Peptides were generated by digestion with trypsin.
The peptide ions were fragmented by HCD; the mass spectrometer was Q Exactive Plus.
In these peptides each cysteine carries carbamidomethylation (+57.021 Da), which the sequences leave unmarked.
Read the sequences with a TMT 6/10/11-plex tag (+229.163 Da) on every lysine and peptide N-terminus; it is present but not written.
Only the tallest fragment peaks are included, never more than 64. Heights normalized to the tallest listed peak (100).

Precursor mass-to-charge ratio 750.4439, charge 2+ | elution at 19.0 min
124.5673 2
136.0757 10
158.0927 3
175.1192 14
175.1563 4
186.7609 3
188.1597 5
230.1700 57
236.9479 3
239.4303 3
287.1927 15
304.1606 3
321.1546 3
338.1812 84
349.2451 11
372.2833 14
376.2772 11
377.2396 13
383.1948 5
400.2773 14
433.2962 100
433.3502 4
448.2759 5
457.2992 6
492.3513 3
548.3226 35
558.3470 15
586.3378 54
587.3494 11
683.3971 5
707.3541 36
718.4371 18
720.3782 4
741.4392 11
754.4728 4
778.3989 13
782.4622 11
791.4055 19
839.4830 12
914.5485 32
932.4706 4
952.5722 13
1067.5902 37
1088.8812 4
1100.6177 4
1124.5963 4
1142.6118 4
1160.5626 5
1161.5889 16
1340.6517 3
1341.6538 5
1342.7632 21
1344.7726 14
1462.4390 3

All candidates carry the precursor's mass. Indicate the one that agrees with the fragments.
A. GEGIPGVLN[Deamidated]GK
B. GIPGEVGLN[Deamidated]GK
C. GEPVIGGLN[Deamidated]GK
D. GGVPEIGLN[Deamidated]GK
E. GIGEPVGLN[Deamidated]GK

Which one? E, GIGEPVGLN[Deamidated]GK.

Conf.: 99%
Identified fragments: 433.2962 y2, 230.1700 intact tag, 586.3378 b4, 1067.5902 b9, 548.3226 y3, 914.5485 y7, 718.4371 y5, 558.3470 a4, 287.1927 b1, 400.2773 b2, 372.2833 a2, 952.5722 b8, 839.4830 b7, 376.2772 y1, 782.4622 b6, 741.4392 parent-H2O++, 457.2992 b3, 683.3971 b5, 383.1948 int(GEPV), 754.4728 a6, 1100.6177 y9, 1124.5963 b10